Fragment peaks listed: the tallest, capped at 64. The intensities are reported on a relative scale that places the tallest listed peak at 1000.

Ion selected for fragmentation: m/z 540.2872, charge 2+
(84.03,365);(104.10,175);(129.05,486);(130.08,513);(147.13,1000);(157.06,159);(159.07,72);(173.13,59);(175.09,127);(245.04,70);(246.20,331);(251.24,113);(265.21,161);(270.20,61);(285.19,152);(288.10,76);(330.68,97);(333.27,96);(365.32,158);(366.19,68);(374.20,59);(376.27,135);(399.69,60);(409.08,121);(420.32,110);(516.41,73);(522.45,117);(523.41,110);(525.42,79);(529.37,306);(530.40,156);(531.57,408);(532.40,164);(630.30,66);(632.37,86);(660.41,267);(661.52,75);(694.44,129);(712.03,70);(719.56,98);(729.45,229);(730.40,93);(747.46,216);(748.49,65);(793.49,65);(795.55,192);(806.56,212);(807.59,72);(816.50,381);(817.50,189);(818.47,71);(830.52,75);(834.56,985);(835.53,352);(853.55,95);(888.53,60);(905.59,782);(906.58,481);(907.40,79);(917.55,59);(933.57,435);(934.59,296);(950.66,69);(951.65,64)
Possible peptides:
1) RQPFMSSVK (99%)
Mods: none
Matched intensity: 57%
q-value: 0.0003
Protein match: Dense granule protein 3 (GRA3, B6KEU8)
Peak annotations: 104.10 [imm(M)] | 129.05 [a1 or y1-H2O] | 147.13 [y1] | 246.20 [y2] | 265.21 [b4(2+)] | 285.19 [b2] | 333.27 [y3] | 365.32 [b3-NH3] | 420.32 [y4] | 529.37 [b4] | 531.57 [prec-H2O(2+)] | 632.37 [a5] | 660.41 [b5] | 661.52 [b5 M+1] | 729.45 [b6-H2O] | 747.46 [b6] | 748.49 [b6 M+1] | 795.55 [y7] | 816.50 [b7-H2O] | 817.50 [b7-H2O M+1] | 834.56 [b7] | 835.53 [b7 M+1] | 933.57 [b8] | 934.59 [b8 M+1]

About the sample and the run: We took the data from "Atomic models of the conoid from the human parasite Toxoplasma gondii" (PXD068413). The sample originates from Toxoplasma gondii. Protease used: trypsin. What were the spectra measured on? Orbitrap Eclipse. Expect fragment mass errors of up to 0.5 m/z.